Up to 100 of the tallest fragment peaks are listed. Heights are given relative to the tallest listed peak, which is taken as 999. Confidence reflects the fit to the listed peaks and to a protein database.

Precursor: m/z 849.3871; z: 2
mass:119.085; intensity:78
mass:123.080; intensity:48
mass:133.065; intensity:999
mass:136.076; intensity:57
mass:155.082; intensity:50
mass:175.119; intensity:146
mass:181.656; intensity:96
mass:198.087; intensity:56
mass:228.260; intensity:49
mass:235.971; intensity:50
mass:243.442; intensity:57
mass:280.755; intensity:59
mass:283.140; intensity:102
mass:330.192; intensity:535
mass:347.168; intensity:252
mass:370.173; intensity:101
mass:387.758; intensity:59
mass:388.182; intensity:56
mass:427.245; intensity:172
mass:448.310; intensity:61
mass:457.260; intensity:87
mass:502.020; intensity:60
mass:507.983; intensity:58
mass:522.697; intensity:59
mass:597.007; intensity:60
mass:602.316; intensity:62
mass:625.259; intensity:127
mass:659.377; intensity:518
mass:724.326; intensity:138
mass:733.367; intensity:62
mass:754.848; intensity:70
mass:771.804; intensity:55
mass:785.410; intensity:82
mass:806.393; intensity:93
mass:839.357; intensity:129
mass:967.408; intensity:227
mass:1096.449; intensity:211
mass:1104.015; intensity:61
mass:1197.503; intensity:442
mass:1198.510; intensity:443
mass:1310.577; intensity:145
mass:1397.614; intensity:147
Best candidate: ATQSLTEQDVYDGDR (99%)
PTMs: none
Formula: C69H108N20O30
Error: +3.3 ppm
Explained intensity: 44%
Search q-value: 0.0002
Neutral mass: 1696.760 Da
Stretches of unproven order: A1-Q3, Y11-D12, G13-D14
Peak labels: 175.12 is y1, 347.17 is y3, 625.26 is y5, 724.33 is y6, 839.36 is y7, 967.41 is y8, 1096.45 is y9, 1197.50 is y10, 1310.58 is y11, 1397.61 is y12, 388.18 is b4, 602.32 is b6, 155.08 is b2-18, 283.14 is b3-18, 370.17 is b4-18, 136.08 is immonium Y, 1198.51 is y10 isotope

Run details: Organism: Mycobacterium tuberculosis H37Rv. Protease: trypsin. Which instrument? Orbitrap Eclipse.